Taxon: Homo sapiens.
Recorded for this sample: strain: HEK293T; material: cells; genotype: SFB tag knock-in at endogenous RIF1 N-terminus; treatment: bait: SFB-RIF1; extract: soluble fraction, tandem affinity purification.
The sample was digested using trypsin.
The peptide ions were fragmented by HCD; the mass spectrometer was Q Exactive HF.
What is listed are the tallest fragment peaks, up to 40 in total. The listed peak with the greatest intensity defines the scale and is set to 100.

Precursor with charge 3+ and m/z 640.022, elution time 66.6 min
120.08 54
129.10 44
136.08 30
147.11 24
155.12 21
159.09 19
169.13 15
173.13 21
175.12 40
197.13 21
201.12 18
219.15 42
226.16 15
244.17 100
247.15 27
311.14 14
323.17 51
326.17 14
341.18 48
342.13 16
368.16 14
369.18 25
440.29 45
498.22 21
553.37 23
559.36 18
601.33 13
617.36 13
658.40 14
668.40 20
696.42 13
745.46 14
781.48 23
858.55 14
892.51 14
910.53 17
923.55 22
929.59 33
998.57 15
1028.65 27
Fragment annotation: 175.12 (y1), 617.36 (y5), 745.46 (y6), 858.55 (y7), 929.59 (y8), 1028.65 (y9)
Call: EEAISNM(ox)VVALKELSIR - high, 90%
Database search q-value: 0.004 | Order not fixed by the main ion series: E1-V8, E13-I16